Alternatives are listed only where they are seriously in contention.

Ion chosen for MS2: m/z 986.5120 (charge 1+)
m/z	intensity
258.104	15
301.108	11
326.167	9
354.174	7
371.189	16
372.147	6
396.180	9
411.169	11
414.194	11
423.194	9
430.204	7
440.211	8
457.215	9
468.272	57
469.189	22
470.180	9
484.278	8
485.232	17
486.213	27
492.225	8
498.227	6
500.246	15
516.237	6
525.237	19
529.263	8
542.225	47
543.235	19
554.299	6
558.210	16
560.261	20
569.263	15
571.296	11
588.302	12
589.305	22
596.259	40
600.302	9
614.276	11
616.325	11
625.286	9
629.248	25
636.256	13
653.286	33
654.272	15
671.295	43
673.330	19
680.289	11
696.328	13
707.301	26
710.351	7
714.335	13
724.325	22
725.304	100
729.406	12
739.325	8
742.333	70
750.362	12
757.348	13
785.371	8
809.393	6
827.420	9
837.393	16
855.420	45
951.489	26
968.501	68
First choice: QEIDGQALL
Reliability: 99%
Other possibilities: none close
Modified residues: none; Calculated monoisotopic mass: 985.5080 Da; Intensity explained: 49%; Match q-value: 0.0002
Peak annotations:
258.10	b2
301.11	internal-DGQ
371.19	b3
372.15	internal-DGQA
414.19	internal-IDGQ
469.19	b4-NH3
484.28	y5-NH3
486.21	b4
543.24	b5
616.33	y6
653.29	b6-H2O
654.27	b6-NH3
671.30	b6
714.34	a7
724.33	b7-H2O
725.30	b7-NH3
729.41	y7
742.33	b7
827.42	a8
837.39	b8-H2O
855.42	b8
968.50	p-H2O

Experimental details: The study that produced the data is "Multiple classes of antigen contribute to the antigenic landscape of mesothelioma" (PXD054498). Species sampled: Homo sapiens. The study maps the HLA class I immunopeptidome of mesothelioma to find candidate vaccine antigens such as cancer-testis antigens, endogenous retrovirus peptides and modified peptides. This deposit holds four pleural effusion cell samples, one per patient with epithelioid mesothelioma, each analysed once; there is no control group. No protease digestion was performed before the peptides were measured. For these measurements the instrument was Bruker Daltonics timsTOF series.